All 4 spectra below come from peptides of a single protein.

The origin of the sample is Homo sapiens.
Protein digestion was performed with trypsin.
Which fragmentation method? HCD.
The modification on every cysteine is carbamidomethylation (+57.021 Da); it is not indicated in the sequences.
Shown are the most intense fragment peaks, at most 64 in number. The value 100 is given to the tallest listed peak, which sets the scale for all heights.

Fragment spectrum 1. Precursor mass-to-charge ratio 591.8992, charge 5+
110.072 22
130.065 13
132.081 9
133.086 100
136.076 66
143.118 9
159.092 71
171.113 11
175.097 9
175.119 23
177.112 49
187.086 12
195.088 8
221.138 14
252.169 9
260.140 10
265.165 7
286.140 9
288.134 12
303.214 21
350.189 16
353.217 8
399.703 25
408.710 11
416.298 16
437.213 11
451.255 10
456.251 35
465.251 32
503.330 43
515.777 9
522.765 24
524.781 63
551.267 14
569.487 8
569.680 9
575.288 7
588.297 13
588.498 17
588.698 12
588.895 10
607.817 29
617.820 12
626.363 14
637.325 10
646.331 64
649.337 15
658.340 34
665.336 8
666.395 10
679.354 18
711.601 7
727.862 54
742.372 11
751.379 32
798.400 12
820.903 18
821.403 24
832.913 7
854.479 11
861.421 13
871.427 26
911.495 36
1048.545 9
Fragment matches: y1 +R 175.119, y2 +K 303.214, y3 +L 416.298, y4 +S 503.330, y4²⁺ 252.169, y5 +Y 666.395, y7 +ST 854.479, y8 +G 911.495, y8²⁺ 456.251, y9 +H 1048.545, y9²⁺ 524.781, y9³⁺ 350.189, y10²⁺ +W 617.820, y11²⁺ +G 646.331, y12²⁺ +Y 727.862, y13²⁺ +W 820.903, y14²⁺ +T 871.427, b2 +LG 171.113, b4 +EH 437.213, b6 +NK 679.354, b7²⁺ +H 408.710, b8²⁺ +L 465.251, b9²⁺ +D 522.765, b11²⁺ +GI 607.817, b12²⁺ +T 658.340, b13²⁺ +W 751.379, b14²⁺ +Y 832.913, b15²⁺ +G 861.421, y9-H2O²⁺ 515.777, y11-H2O²⁺ 637.325, b7-H2O 798.400, b7-H2O²⁺ 399.703, b12-H2O²⁺ 649.337, b13-H2O²⁺ 742.372, a2 143.118, prec-H2O⁵⁺ 588.297, prec-NH3⁵⁺ 588.498, int(HG) 195.088, int(TW-CO) 260.140, int(LDG) 286.140, int(TW) 288.134, Imm-H 110.072, Imm-Y 136.076, Imm-W 159.092, prec-NH3⁵⁺+i 588.698, prec-NH3⁵⁺+2i 588.895, y13²⁺+i 821.403
Best candidate: LGEHNKHLDGITWYGWHGSTYSLKR - 0.99

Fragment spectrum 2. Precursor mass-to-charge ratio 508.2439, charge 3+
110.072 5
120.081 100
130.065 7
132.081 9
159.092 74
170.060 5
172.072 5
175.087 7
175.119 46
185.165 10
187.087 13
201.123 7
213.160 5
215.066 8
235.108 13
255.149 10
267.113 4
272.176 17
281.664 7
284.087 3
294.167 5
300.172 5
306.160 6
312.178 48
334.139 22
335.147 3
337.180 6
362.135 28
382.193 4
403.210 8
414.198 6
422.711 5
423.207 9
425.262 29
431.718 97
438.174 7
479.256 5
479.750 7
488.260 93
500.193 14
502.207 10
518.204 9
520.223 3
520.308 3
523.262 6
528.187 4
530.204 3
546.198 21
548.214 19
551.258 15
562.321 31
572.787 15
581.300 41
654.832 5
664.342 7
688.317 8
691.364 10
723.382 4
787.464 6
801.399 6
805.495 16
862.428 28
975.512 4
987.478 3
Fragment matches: y1 +R 175.119, y2 +H 312.178, y3 +I 425.262, y4 +H 562.321, y4²⁺ 281.664, y5 +E 691.364, y6²⁺ +N 403.210, y7 +G 862.428, y7²⁺ 431.718, y8 +L 975.512, y8²⁺ 488.260, y9²⁺ +W 581.300, y10²⁺ +F 654.832, b2 +(ac)-GD 215.066, b3 +F 362.135, b4 +W 548.214, y2-H2O 294.167, y5-H2O²⁺ 337.180, y7-H2O²⁺ 422.711, y7-NH3²⁺ 423.207, y8-H2O²⁺ 479.256, y8-NH3²⁺ 479.750, y9-NH3²⁺ 572.787, b4-H2O 530.204, a3 334.139, a4 520.223, int(GN) 172.072, int(WL-CO) 272.176, int(WL) 300.172, int(LGNE) 414.198, int(GNEH) 438.174, Imm-H 110.072, Imm-F 120.081, Imm-W 159.092
Best candidate: (ac)-GDFWLGNEHIHR - 0.99

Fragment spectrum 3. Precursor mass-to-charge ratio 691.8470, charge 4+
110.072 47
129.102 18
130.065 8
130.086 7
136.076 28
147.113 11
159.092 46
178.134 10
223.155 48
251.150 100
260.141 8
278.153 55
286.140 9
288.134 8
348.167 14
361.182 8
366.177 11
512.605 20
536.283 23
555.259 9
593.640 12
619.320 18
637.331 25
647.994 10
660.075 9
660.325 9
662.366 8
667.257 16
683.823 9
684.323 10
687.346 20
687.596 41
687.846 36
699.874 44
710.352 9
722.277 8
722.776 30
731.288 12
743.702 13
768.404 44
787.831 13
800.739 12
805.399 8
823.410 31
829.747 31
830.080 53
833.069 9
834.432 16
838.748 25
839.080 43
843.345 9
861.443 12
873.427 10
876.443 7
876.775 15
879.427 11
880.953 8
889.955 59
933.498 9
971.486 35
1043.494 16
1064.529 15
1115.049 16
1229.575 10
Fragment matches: y1 +K 147.113, y2 +M 278.153, y5 +RVE 662.366, y12²⁺ 699.874, y13²⁺ +H 768.404, y13³⁺ 512.605, y14²⁺ +W 861.443, y15²⁺ +G 889.955, y15³⁺ 593.640, y16²⁺ +Y 971.486, y16³⁺ 647.994, y17²⁺ +W 1064.529, y18²⁺ +T 1115.049, y18³⁺ 743.702, y21³⁺ +DGI 838.748, y22³⁺ +L 876.443, b2 +HL 251.150, b3 +D 366.177, b5 +GI 536.283, b6 +T 637.331, b7 +W 823.410, b9 +YG 1043.494, b10 +W 1229.575, b11²⁺ +H 683.823, b21³⁺ 829.747, b22³⁺ +M 873.427, y1-H2O 129.102, y1-NH3 130.086, y2-H2O 260.141, y15-H2O²⁺ 880.953, b3-H2O 348.167, b6-H2O 619.320, b7-H2O 805.399, a2 223.155, prec-H2O⁴⁺ 687.346, prec-NH3⁴⁺ 687.596, int(LDG) 286.140, int(TW) 288.134, Imm-H 110.072, Imm-Y 136.076, Imm-W 159.092, b11²⁺+i 684.323, prec-NH3⁴⁺+i 687.846, b21³⁺+i 830.080, y21³⁺+i 839.080, y22³⁺+i 876.775
Best candidate: HLDGITWYGWHGSTYSLKRVEMK - 0.99

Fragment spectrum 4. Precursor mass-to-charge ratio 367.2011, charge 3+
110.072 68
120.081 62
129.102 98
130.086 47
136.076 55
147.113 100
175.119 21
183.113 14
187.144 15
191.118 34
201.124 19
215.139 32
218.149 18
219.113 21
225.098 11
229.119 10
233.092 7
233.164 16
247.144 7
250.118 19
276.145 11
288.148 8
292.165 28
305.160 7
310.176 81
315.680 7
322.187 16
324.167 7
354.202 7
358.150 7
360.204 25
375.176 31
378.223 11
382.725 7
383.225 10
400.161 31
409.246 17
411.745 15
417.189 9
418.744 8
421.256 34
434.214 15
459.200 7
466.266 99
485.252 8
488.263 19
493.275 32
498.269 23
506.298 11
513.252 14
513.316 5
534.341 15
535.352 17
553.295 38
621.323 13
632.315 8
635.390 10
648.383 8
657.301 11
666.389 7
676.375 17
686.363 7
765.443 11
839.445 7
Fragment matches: y1 +K 147.113, y2 +Y 310.176, y3 +V 409.246, y4 +G 466.266, y5 +S 553.295, y6 +I 666.389, y7²⁺ +R 411.745, y8²⁺ +Y 493.275, b3 +NYR 434.214, y1-H2O 129.102, y1-NH3 130.086, y2-H2O 292.165, y6-H2O 648.383, b3-NH3 417.189, a2 250.118, Imm-Y 136.076
Best candidate: NYRISGVYK - 0.99

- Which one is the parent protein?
  Angiopoietin-related protein 7 (ANGPTL7, O43827).

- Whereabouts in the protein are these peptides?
  NYRISGVYK (138-146), GDFWLGNEHIHR (200-211), LGEHNKHLDGITWYGWHGSTYSLKR (310-334), HLDGITWYGWHGSTYSLKRVEMK (316-338).

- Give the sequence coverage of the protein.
  50 of 346 residues; coverage 14%.